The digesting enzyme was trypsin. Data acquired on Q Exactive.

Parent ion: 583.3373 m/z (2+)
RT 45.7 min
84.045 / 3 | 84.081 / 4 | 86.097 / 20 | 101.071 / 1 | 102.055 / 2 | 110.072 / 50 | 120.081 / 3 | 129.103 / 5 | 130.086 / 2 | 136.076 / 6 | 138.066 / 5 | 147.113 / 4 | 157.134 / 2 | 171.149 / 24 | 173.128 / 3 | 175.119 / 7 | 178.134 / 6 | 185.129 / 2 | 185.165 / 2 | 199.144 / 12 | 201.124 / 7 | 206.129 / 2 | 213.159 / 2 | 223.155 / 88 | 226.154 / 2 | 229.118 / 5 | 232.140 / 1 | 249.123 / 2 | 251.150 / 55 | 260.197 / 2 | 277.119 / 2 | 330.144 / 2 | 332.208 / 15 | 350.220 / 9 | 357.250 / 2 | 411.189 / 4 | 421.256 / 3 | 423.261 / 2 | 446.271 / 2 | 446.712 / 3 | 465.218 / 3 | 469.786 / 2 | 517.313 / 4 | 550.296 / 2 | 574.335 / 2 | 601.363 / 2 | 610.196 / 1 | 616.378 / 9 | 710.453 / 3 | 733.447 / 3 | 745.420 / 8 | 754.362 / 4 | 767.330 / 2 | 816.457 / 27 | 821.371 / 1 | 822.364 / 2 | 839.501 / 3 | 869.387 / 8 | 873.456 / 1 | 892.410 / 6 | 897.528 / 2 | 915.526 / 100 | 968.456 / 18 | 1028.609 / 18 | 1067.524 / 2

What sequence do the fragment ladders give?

Precursor at m/z 583.3373 and 2+, hence neutral mass 1164.660 Da.

Reading from the C-terminal end, the y series starts at water plus a proton (19.018):
y1 175.119: +156.101 = R
y(n) 446.271: +271.152 = residues left unassigned
y(n) 517.313: +71.042 = A
y(n) 616.378: +99.065 = V
y(n) 745.420: +129.042 = E
y(n) 816.457: +71.037 = A
y(n) 915.526: +99.069 = V
y(n) 1028.609: +113.083 = L/I
Remainder from the last y ion to MH+: 137.06 = H

With a proton (1.007) as the starting point, the b ladder from the N-terminus reads:
b2 251.150: +250.143 = a gap that may be H + L/I (this step gives no order)
b3 350.220: +99.070 = V
b4 421.256: +71.036 = A
b5 550.296: +129.040 = E

These steps get as far as HLVAEVA{271.152}R, leaving the gaps open. Read L as L or I.

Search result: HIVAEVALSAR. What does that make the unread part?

271.152 Da is LSA, whose residues add up to 271.153.
Its calculated mass is 1164.662 Da, and the precursor gives 1164.660.

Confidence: 0.99
Identified fragments: 915.526 -> y9; 223.155 -> a2; 251.150 -> b2; 110.072 -> imm H; 816.457 -> y8; 86.097 -> imm L/I; 1028.609 -> y10; 332.208 -> b3-H2O; 616.378 -> y6; 350.220 -> b3; 745.420 -> y7; 175.119 -> y1; 201.124 -> int. LS; 229.118 -> int. EV; 517.313 -> y5; 173.128 -> int. LS-CO; 421.256 -> b4; 84.045 -> imm E-H2O; 185.129 -> int. AL; 185.165 -> int. IV-CO; 157.134 -> int. AL-CO; 213.159 -> int. IV; 550.296 -> b5; 102.055 -> imm E; 446.271 -> y4; 574.335 -> precursor-H2O 2+